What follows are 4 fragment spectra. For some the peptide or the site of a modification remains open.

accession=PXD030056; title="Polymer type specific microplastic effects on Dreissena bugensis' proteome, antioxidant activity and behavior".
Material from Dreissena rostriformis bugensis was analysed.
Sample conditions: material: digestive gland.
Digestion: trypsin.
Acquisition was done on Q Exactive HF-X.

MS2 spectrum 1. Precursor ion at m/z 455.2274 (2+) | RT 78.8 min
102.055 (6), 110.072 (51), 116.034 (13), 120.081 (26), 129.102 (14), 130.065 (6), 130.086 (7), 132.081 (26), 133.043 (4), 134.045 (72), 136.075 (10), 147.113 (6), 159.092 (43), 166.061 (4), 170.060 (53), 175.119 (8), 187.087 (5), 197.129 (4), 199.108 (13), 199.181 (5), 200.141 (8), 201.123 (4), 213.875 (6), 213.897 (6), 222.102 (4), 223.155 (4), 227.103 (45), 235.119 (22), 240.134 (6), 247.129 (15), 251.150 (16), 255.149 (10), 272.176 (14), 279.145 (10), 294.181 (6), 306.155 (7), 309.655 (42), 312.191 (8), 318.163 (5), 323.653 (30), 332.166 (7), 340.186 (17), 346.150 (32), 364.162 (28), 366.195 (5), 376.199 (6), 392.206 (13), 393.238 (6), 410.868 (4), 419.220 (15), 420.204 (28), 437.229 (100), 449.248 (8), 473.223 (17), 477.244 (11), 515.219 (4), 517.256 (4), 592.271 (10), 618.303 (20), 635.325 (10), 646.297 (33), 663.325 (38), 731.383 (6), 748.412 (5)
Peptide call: WIHPEID
Chance of being right: 75%
Lower-ranked matches: another sequence or form, probability 25%
Fragment annotation: 102.06 Imm-E; 110.07 Imm-H; 116.03 y1-H2O; 134.05 y1; 159.09 Imm-W; 247.13 y2; 272.18 a2; 332.17 b5^2; 340.19 internal PEI; 346.15 internal HPE-H2O; 364.16 internal HPE; 419.22 b3-H2O; 437.23 b3; 473.22 y4; 477.24 internal IHPE; 592.27 y5-H2O; 635.33 a5; 663.33 b5

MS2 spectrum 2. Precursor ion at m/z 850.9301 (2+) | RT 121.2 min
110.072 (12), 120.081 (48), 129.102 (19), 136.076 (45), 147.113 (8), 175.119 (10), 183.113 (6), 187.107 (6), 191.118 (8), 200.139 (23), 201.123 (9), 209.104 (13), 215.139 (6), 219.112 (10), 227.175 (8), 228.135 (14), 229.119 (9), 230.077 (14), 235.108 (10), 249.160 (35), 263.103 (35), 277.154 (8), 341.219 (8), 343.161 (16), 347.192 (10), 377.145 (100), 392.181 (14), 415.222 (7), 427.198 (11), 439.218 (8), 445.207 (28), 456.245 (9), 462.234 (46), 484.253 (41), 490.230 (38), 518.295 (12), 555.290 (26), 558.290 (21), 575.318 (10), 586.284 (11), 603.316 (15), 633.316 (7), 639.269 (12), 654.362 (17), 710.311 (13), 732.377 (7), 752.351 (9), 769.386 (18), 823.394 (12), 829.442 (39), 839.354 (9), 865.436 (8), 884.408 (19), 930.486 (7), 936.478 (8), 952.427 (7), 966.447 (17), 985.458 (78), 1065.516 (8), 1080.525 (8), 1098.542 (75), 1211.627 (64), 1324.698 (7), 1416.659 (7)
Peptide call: FDNILITDDVAHAEK
Chance of being right: 99%
Calculated monoisotopic mass: 1699.8417 Da
Fragment annotation: 110.07 Imm-H; 120.08 Imm-F; 129.10 y1-H2O; 147.11 y1; 200.14 internal NI-CO; 209.10 internal AH; 215.14 internal IT; 227.18 internal IL; 228.14 internal NI; 230.08 internal DN; 235.11 a2; 263.10 b2; 341.22 internal NIL; 343.16 internal DNI; 347.19 y3; 377.15 b3; 456.25 internal DNIL; 462.23 a4; 484.25 y4; 490.23 b4; 555.29 y5; 575.32 a5; 586.28 b5-NH3; 603.32 b5; 654.36 y6; 752.35 y7-NH3; 769.39 y7; 884.41 y8; 985.46 y9; 1080.53 y10-H2O; 1098.54 y10; 1211.63 y11; 1324.70 y12

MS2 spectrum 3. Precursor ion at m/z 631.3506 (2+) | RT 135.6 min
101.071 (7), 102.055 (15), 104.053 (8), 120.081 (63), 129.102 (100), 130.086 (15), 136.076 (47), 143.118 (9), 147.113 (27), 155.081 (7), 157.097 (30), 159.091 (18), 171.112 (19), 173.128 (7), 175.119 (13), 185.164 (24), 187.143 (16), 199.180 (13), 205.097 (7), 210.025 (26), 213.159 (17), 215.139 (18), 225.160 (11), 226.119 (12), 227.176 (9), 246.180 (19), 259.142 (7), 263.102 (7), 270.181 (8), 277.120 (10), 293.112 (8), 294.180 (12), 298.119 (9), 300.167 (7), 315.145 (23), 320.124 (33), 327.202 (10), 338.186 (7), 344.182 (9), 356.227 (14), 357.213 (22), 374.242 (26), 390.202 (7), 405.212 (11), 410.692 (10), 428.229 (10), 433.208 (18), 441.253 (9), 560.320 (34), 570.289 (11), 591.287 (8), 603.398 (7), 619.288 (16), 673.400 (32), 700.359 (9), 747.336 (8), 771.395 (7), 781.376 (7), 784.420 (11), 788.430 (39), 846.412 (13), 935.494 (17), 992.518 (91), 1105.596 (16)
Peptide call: GVIGFDLWQVK
Chance of being right: 99%
Calculated monoisotopic mass: 1260.6867 Da
Fragment annotation: 101.07 Imm-Q; 120.08 Imm-F; 129.10 a2; 130.09 y1-NH3; 143.12 internal IG-CO; 147.11 y1; 157.10 b2; 159.09 Imm-W; 171.11 internal IG; 185.16 internal VI-CO; 205.10 internal GF; 213.16 internal VI; 246.18 y2; 263.10 internal FD; 270.18 b3; 315.15 internal WQ; 320.12 internal GFD; 327.20 b4; 356.23 y3-H2O; 357.21 y3-NH3; 374.24 y3; 428.23 internal LWQ; 433.21 internal IGFD; 560.32 y4; 673.40 y5; 771.40 y6-NH3; 788.43 y6; 935.49 y7; 992.52 y8; 1105.60 y9

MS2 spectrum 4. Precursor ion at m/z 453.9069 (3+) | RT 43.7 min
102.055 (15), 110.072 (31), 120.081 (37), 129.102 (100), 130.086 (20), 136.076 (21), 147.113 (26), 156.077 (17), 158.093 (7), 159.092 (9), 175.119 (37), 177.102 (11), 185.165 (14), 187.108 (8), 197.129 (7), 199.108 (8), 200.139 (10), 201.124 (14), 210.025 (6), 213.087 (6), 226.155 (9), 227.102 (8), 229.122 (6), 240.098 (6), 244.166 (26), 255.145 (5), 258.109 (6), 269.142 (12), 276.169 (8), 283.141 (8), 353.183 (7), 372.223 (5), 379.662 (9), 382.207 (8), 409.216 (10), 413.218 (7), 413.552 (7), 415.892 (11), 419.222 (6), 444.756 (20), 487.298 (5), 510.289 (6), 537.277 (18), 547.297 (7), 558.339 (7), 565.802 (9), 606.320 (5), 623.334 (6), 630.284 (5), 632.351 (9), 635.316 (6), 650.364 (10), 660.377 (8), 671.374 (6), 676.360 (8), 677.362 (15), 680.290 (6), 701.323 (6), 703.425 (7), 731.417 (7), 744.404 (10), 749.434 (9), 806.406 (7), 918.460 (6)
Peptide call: NPEFKGEWKPK
Chance of being right: 99%
Calculated monoisotopic mass: 1358.6983 Da
Fragment annotation: 102.06 Imm-E; 120.08 Imm-F; 129.10 y1-H2O; 130.09 y1-NH3; 147.11 y1; 159.09 Imm-W; 226.16 y2-H2O; 244.17 y2; 415.89 y10^3; 510.29 y8^2; 558.34 y4; 565.80 y9-H2O^2; 623.33 y10^2; 744.40 y6